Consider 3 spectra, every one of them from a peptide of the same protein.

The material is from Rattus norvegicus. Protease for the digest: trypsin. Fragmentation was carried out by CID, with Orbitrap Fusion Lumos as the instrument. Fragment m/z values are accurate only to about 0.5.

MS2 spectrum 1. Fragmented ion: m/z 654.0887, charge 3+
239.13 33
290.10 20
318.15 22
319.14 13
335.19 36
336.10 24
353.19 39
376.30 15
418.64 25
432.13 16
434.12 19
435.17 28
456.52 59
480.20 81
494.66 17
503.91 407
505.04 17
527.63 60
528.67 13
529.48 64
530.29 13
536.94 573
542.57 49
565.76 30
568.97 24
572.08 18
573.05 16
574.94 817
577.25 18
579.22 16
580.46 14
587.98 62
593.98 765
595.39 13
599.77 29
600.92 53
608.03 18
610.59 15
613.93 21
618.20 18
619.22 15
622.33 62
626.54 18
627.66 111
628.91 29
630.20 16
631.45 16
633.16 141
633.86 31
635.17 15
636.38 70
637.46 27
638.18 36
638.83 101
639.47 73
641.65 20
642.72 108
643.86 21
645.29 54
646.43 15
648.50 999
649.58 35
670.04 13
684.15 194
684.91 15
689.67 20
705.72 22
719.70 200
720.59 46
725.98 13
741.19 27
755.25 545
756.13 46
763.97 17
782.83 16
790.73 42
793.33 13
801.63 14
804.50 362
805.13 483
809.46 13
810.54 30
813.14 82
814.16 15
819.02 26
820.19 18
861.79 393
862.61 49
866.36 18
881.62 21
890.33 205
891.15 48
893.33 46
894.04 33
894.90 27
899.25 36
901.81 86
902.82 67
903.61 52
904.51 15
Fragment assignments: [(239.13, "y2"), (353.19, "y3"), (627.66, "b5++"), (684.15, "b6++"), (719.70, "b7++"), (480.20, "b7+++"), (755.25, "b8++"), (503.91, "b8+++"), (804.50, "b9++"), (536.94, "b9+++"), (861.79, "b10++"), (574.94, "b10+++"), (890.33, "b11++"), (593.98, "b11+++"), (648.50, "parent-H2O+++")]
Call: (+229.16)-IK(+229.16)K(+229.16)PVIAAVNGY
How sure: very high, 99%

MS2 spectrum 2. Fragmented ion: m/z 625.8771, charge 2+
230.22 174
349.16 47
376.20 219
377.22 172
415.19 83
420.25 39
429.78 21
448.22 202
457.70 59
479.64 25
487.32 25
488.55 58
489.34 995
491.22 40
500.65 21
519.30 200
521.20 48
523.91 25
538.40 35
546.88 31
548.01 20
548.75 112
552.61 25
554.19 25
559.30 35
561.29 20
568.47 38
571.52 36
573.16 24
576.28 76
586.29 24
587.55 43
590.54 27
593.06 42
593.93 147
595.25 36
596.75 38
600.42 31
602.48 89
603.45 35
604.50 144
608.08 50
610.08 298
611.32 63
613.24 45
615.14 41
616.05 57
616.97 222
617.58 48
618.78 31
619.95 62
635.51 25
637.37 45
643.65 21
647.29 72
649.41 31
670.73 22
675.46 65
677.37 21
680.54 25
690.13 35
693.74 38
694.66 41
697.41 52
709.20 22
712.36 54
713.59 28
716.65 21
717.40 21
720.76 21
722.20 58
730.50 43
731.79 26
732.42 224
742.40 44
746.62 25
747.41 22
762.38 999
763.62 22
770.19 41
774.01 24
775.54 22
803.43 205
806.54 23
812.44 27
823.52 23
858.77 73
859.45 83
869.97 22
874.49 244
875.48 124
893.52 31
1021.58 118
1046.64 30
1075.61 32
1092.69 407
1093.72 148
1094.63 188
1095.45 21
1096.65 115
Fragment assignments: [(376.20, "y1"), (489.34, "y2"), (604.50, "y3"), (675.46, "y4"), (732.42, "y5"), (803.43, "y6"), (874.49, "y7"), (377.22, "b1"), (448.22, "b2"), (519.30, "b3"), (576.28, "b4"), (647.29, "b5"), (762.38, "b6"), (875.48, "b7"), (349.16, "a1"), (420.25, "a2"), (491.22, "a3"), (616.97, "parent-H2O++")]
Call: (+229.16)-FAAGADIK(+229.16)
How sure: very high, 99%

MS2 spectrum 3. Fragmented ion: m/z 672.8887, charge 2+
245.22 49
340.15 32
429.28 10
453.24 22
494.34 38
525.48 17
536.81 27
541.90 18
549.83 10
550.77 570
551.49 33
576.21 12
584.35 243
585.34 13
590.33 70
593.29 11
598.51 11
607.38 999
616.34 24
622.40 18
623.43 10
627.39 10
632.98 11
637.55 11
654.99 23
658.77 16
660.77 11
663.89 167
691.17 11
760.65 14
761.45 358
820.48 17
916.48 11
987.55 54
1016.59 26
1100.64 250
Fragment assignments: [(245.22, "y2"), (584.35, "y5"), (761.45, "b5"), (987.55, "b7"), (1100.64, "b8"), (340.15, "y3-H2O"), (616.34, "b4-NH3"), (663.89, "parent-H2O++"), (585.34, "y5 13C")]
Call: (+229.16)-AQFGQPEILL
How sure: very high, 99%

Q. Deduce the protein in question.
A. Enoyl-CoA hydratase, mitochondrial (Echs1, P14604).

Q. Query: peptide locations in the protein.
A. FAAGADIK (94-101), IKKPVIAAVNGY (126-137), AQFGQPEILL (158-167).

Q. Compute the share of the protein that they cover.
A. Coverage by residue: 30 of 290 (10%).